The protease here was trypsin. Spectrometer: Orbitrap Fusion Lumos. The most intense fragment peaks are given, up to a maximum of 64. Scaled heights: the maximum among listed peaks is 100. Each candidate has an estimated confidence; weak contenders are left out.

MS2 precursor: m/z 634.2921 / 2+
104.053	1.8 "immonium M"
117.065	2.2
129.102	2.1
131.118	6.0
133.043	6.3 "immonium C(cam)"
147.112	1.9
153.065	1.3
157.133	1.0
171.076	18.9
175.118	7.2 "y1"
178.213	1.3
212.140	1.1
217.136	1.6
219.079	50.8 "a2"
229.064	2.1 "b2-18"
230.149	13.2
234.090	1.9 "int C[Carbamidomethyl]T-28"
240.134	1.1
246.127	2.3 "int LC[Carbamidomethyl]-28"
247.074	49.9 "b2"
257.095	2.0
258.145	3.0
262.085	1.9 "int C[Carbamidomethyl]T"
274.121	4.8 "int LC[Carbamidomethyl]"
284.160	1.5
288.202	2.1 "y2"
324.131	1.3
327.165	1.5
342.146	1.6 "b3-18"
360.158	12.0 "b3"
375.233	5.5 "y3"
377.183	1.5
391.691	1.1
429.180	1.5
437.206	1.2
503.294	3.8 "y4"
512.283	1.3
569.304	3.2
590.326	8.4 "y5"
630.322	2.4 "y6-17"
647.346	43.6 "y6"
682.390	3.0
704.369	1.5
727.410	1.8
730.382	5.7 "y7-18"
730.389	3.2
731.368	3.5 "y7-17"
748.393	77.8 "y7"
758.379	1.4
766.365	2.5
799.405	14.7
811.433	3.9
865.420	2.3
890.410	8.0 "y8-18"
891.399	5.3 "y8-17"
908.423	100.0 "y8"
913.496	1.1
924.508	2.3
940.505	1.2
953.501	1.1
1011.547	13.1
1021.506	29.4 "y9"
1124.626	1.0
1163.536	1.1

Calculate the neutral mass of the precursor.
The calculation (m/z − 1.00728) × 2 returns 1266.570 Da.

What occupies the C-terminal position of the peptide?
Arginine, written R.

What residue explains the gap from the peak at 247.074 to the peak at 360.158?
Taking the difference yields 113.084, in agreement with leucine or isoleucine (L/I), residue mass 113.084.

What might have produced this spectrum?
DMLC[Carbamidomethyl]TGSQSLR
Est. probability: 99%
Other possibilities: none

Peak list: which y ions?
y1, y2, y3, y4, y5, y6, y7, y8 and y9.

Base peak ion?
The peak at m/z 908.423 is the ion y8, which here means the last 8 residues (CTGSQSLR), charge 1+.